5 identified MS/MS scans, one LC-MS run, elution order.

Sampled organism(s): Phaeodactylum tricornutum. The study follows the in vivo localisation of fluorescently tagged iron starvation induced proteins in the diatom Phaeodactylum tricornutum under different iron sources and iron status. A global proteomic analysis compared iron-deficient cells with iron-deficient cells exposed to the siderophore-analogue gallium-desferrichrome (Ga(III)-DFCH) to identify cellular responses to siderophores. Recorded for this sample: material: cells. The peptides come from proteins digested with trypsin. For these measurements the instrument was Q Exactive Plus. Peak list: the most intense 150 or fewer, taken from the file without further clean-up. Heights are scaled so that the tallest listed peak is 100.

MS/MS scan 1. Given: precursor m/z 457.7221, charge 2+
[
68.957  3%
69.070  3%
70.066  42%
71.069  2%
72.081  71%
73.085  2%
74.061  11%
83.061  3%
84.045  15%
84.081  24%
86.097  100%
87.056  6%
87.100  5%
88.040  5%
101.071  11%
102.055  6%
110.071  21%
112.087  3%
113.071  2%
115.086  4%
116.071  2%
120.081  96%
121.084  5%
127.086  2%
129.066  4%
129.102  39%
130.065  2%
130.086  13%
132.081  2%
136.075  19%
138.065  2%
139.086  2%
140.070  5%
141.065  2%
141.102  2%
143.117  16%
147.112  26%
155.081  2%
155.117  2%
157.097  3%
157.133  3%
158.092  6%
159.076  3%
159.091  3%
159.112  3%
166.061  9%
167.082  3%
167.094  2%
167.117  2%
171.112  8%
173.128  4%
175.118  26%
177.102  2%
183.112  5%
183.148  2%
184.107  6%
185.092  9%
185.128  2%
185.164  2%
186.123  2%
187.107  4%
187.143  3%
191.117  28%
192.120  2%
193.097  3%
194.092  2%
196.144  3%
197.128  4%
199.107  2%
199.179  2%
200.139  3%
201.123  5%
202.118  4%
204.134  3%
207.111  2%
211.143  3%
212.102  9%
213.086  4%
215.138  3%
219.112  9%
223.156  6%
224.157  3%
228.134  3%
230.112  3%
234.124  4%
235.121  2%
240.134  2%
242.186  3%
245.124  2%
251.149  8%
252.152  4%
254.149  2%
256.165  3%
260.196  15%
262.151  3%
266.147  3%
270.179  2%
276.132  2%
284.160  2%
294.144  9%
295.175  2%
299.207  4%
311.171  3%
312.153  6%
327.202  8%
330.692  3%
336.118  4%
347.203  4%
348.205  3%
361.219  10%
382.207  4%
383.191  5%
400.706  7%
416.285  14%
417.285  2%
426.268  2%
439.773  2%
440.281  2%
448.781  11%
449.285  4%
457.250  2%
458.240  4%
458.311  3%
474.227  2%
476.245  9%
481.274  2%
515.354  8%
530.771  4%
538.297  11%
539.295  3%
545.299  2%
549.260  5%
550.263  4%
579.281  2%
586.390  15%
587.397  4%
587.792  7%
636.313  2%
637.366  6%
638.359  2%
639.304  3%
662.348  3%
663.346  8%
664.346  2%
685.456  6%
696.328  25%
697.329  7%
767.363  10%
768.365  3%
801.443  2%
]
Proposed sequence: FAGYDVSR
Certainty: almost certain
Annotation:
mz,ion
120.081,imm. F
72.081,imm. V
191.117,a2+
175.118,y1+
696.328,y6+
136.075,imm. Y
767.363,y7+
361.219,y3+
219.112,b2+
476.245,y4+
697.329,y6+ iso1
158.092,y1-NH3+
121.084,imm. F iso1
88.040,imm. D
336.118,internal GYD
639.304,y5+
768.365,y7+ iso1
262.151,y2+
112.087,imm. R-NH3
230.112,y4-NH3++
276.132,b3+
245.124,y2-NH3+
73.085,imm. V iso1
192.120,a2+ iso1

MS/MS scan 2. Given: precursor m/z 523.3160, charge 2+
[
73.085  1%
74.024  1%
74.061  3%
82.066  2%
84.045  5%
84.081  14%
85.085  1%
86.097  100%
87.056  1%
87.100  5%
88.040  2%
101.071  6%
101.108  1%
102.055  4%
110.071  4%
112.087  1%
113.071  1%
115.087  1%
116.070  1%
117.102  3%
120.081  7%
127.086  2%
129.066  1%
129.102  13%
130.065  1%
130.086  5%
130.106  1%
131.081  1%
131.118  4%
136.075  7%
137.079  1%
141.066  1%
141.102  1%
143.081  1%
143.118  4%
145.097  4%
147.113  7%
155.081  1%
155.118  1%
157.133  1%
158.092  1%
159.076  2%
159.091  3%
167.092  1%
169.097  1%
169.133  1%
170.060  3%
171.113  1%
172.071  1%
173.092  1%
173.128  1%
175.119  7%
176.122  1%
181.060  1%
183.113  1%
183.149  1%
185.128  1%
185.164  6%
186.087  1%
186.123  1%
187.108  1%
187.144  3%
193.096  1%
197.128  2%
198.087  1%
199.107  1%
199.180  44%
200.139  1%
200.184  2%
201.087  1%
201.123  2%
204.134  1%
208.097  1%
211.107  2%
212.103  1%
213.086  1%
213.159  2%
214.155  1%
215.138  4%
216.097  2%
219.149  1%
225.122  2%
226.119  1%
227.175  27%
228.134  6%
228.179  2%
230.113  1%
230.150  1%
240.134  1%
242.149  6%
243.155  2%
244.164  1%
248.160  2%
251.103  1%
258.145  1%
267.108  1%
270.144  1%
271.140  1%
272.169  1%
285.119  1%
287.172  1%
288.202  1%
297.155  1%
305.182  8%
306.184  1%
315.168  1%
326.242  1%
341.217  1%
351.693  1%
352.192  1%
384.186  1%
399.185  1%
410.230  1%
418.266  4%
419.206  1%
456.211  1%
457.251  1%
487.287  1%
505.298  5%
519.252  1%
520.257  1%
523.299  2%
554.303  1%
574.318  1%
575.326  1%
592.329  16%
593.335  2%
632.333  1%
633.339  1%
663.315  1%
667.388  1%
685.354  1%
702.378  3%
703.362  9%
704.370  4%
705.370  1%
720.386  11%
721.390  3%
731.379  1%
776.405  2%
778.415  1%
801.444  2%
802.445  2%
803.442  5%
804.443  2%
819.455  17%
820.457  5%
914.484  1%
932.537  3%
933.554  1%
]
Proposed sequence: LLVQSSLGTK
Certainty: almost certain
Annotation:
mz,ion
86.097,imm. L/I
199.180,a2+
227.175,b2+
819.455,y8+
592.329,y6+
84.081,imm. K-NH3
129.102,y1-H2O+
720.386,y7+
703.362,y7-NH3+
305.182,y3+
147.113,y1+
185.164,internal LV-CO
101.071,imm. Q
228.134,internal VQ
84.045,imm. Q-NH3
87.100,imm. L/I iso1
820.457,y8+ iso1
130.086,y1-NH3+
505.298,y5+
704.370,y7-NH3+ iso1
418.266,y4+
143.118,internal LG-CO
702.378,y7-H2O+
721.390,y7+ iso1
932.537,y9+
74.061,imm. T
200.184,a2+ iso1
248.160,y2+
593.335,y6+ iso1
228.179,b2+ iso1
213.159,internal LV
801.444,y8-H2O+
216.097,internal QS
201.123,internal SL
159.076,internal GT
351.693,y7-H2O++
200.139,internal VQ-CO
574.318,y6-H2O+
230.150,y2-H2O+
173.128,internal SL-CO
131.081,internal GT-CO
306.184,y3+ iso1
183.113,internal SL-H2O
410.230,y8++
287.172,y3-H2O+
258.145,internal SLG
326.242,b3+
575.326,y6-H2O+ iso1
705.370,y7-NH3+ iso2
198.087,internal QS-H2O
171.113,internal LG
487.287,y5-H2O+
101.108,imm. K
141.066,internal GT-H2O
240.134,internal SLG-H2O
130.106,y1-H2O+ iso1
352.192,y7-H2O++ iso1
297.155,internal VQS-H2O
315.168,internal VQS
85.085,imm. K-NH3 iso1
Likely interfering peptide: IQVALTAGDR (2+, m/z 522.30): y1+ 175.119, b2+ 242.149, b3+ 341.217, y5+ 519.252, y6+ 632.333, y8+ 802.445

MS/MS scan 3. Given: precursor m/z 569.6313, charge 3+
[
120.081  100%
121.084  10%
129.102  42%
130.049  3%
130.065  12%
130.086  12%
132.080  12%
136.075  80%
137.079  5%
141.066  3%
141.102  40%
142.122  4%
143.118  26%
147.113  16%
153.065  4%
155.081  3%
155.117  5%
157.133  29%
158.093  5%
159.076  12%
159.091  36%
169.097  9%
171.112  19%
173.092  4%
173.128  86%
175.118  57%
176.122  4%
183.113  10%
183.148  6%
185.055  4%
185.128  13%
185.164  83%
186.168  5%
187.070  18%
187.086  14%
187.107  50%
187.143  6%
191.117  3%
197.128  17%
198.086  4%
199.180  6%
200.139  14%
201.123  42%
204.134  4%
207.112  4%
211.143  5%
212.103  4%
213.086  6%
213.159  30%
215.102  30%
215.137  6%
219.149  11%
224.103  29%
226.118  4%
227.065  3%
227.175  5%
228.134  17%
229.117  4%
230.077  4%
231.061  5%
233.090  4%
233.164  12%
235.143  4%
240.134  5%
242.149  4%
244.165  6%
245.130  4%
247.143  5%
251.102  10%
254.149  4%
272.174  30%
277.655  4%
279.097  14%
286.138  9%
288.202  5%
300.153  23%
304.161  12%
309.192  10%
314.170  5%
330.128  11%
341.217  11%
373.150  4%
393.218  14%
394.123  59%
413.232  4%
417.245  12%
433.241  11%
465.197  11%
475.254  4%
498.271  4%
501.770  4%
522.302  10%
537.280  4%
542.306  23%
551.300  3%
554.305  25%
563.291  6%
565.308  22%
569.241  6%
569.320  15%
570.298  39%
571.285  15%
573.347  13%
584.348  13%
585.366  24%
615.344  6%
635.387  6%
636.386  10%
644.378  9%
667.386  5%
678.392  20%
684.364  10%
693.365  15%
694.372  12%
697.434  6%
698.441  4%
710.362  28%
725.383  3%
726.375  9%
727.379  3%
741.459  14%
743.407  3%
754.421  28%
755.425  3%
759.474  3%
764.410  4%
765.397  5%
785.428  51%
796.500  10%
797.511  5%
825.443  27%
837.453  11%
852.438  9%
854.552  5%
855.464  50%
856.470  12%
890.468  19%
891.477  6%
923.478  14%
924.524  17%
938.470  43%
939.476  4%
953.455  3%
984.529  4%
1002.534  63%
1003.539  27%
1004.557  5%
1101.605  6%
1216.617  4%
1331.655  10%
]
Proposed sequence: LVYDDVFTSIHIER
Certainty: almost certain
Annotation:
mz,ion
120.081,imm. F
185.164,a2+
136.075,imm. Y
1002.534,y8+
394.123,internal YDD
175.118,y1+
855.464,y7+
213.159,b2+
754.421,y6+
1003.539,y8+ iso1
554.305,y4+
542.306,y9-H2O++
693.365,b12-H2O++
417.245,y3+
856.470,y7+ iso1
304.161,y2+
837.453,y7-H2O+
330.128,internal DDV
1331.655,y11+
121.084,imm. F iso1
1101.605,y9+
186.168,a2+ iso1
667.386,y5+
158.093,y1-NH3+
137.079,imm. Y iso1
277.655,y4++
501.770,y8++
1216.617,y10+
984.529,y8-H2O+
176.122,y1+ iso1
537.280,y4-NH3+
953.455,b8+
755.425,y6+ iso1
551.300,y9++

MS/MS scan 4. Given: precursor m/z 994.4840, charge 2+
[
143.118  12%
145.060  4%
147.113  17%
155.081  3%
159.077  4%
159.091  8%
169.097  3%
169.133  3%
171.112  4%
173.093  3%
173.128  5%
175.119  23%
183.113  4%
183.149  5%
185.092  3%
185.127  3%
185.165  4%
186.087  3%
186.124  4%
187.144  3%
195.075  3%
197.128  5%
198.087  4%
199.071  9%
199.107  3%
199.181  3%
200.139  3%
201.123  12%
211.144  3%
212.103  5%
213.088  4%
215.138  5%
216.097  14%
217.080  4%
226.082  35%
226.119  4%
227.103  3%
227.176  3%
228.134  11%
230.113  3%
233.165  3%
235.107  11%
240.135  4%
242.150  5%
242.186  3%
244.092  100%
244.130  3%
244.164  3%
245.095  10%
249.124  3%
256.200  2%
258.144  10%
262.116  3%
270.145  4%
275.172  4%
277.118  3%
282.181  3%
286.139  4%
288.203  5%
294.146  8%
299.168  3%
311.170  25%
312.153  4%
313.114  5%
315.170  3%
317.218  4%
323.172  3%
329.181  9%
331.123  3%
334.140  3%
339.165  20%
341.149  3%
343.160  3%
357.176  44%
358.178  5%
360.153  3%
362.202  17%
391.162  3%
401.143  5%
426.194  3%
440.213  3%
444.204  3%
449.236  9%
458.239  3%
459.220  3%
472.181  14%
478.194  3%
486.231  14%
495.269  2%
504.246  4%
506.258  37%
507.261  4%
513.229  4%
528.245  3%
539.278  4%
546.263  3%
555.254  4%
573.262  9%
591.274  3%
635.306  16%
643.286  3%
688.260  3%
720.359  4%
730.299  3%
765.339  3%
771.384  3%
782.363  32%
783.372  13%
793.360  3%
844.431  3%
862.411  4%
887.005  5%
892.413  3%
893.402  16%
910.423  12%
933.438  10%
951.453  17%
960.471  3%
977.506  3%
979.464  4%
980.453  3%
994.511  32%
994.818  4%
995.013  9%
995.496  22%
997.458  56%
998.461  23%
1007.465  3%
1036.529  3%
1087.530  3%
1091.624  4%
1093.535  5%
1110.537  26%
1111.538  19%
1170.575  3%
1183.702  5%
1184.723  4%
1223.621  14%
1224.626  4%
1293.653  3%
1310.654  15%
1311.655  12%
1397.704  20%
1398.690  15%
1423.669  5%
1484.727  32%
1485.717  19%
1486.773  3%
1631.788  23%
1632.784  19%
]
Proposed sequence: ENIFSSSLLSQFEGSSQK
Certainty: almost certain
Annotation:
mz,ion
244.092,b2+
997.458,y9+
357.176,b3+
506.258,y5+
226.082,b2-H2O+
782.363,y7+
1484.727,y14+
1110.537,y10+
998.461,y9+ iso1
1631.788,y15+
339.165,b3-H2O+
1397.704,y13+
1632.784,y15+ iso1
1111.538,y10+ iso1
147.113,y1+
362.202,y3+
635.306,y6+
893.402,y8-NH3+
1310.654,y12+
216.097,a2+
1223.621,y11+
486.231,b4-H2O+
783.372,y7+ iso1
1311.655,y12+ iso1
201.123,internal SL
910.423,y8+
228.134,internal NI
235.107,internal FS
258.144,y2-NH3+
245.095,b2+ iso1
329.181,a3+
573.262,b5-H2O+
449.236,y4+
358.178,b3+ iso1
173.128,internal SL-CO
504.246,b4+
145.060,internal GS
507.261,y5+ iso1
183.113,internal SL-H2O
1224.626,y11+ iso1
275.172,y2+
892.413,y8-H2O+
360.153,internal GSSQ
277.118,internal FE
591.274,b5+
200.139,internal NI-CO
249.124,internal FE-CO
227.176,internal LL
334.140,internal FEG
765.339,b7+
199.181,internal LL-CO

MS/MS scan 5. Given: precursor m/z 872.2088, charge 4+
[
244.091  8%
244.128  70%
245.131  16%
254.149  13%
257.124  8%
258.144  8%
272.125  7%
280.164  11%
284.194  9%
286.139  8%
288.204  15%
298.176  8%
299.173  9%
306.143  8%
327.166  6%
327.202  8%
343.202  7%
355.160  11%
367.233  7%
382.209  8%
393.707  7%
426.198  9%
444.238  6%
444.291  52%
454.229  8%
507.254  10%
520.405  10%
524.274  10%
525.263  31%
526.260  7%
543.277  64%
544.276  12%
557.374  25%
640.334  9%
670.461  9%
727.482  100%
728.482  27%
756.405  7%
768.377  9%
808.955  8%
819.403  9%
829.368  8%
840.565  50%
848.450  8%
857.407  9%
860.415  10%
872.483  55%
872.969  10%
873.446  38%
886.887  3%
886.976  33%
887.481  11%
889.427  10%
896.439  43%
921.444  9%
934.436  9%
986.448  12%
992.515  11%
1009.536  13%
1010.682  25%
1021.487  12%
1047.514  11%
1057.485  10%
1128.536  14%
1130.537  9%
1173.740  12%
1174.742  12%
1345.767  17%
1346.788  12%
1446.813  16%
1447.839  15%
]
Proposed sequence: APSSTVPGAGAIGSSSSGGAAAGGALTGDYGLLGLLGVIR
Certainty: highly likely
Annotation:
mz,ion
727.482,y7+
543.277,b6+
444.291,y4+
840.565,y8+
896.439,b11+
525.263,b6-H2O+
728.482,y7+ iso1
1010.682,y10+
557.374,y5+
1345.767,y13+
1446.813,y14+
288.204,y2+
254.149,internal VPG
1009.536,b12+
1174.742,y11+ iso1
544.276,b6+ iso1
1173.740,y11+
280.164,internal TVP-H2O
299.173,internal GAIG
670.461,y6+
768.377,b9+
284.194,internal GLL
426.198,b5-H2O+
640.334,b7+
258.144,internal IGS
257.124,internal GAGA
298.176,internal TVP
272.125,internal PSS